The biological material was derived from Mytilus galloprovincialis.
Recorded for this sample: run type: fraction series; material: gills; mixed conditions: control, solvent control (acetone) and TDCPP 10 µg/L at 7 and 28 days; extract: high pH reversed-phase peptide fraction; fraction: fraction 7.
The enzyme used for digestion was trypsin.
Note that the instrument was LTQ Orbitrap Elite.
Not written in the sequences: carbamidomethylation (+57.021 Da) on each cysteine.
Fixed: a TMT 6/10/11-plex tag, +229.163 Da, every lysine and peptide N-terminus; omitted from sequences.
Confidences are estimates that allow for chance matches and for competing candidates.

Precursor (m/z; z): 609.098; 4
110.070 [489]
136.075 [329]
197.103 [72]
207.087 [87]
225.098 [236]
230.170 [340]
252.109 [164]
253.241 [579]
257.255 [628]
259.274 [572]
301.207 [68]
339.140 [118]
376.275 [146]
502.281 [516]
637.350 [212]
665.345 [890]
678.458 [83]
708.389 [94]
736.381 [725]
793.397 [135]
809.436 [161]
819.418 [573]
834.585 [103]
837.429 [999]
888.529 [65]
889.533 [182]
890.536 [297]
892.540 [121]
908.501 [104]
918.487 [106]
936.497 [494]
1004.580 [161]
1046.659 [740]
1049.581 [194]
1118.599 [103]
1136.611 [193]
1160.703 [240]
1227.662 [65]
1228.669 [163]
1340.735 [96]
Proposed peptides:
1) ASGGYATVISHNPDTKK	very strong
Share of listed intensity explained: 73%
Protein match: Large ribosomal subunit protein uL2 (MGAL_10B002447, A0A8B6C5C7)
Protein positions: 129-145
Identified fragments: 376.28 y1, 834.59 y3, 1046.66 y5, 1160.70 y6, 301.21 b1, 502.28 b4, 665.35 b5, 736.38 b6, 837.43 b7, 936.50 b8, 1049.58 b9, 1136.61 b10, 819.42 b7-H2O, 918.49 b8-H2O, 1118.60 b10-H2O, 637.35 a5, 708.39 a6, 809.44 a7, 908.50 a8, 197.10 internal SH-CO, 207.09 internal SH-H2O, 225.10 internal SH, 252.11 internal HN, 339.14 internal SHN, 110.07 immonium H, 136.08 immonium Y, 230.17 whole tag